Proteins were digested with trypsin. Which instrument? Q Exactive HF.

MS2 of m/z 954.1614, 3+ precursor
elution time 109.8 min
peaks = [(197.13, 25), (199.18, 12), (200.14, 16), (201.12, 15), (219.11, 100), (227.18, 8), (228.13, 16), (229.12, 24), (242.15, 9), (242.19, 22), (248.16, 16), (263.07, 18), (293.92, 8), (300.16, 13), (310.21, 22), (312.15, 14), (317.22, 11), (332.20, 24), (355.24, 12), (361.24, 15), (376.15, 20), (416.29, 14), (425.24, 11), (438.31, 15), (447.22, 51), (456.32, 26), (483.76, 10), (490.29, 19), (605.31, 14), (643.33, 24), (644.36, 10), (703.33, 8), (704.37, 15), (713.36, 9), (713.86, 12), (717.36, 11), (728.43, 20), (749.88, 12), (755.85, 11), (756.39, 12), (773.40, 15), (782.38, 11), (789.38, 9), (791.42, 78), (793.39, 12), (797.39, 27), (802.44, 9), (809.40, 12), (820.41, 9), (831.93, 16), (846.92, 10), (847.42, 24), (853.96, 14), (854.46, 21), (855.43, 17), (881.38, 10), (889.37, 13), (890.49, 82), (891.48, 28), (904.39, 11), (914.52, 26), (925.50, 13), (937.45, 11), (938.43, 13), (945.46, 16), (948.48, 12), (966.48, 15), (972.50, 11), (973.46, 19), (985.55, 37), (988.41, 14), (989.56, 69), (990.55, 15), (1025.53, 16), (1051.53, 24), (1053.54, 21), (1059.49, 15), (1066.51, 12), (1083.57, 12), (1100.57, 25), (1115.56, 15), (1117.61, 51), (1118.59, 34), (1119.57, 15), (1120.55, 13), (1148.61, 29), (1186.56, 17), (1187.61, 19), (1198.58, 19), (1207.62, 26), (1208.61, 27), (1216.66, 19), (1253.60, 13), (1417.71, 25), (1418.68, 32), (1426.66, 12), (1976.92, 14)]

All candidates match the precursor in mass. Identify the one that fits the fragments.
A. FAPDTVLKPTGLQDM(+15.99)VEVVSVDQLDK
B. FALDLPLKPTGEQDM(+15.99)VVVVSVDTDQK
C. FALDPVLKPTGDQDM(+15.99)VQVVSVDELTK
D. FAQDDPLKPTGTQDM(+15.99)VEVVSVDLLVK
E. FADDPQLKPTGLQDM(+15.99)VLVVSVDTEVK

C, which is FALDPVLKPTGDQDM(+15.99)VQVVSVDELTK.

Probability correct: 0.99
Fragment assignments: {"219.11": "b2", "248.16": "y2", "300.16": "internal ALD", "310.21": "internal PVL", "312.15": "internal DPV", "332.20": "b3", "361.24": "y3", "425.24": "internal LDPV", "438.31": "internal PVLK", "447.22": "b4", "490.29": "y4", "605.31": "y5", "643.33": "b6", "704.37": "y6", "773.40": "y7-H2O", "791.42": "y7", "890.49": "y8", "948.48": "precursor-NH3 3+", "989.56": "y9", "1100.57": "y10-NH3", "1117.61": "y10", "1119.57": "b21-H2O 2+", "1207.62": "y22 2+", "1216.66": "y11", "1976.92": "y18"}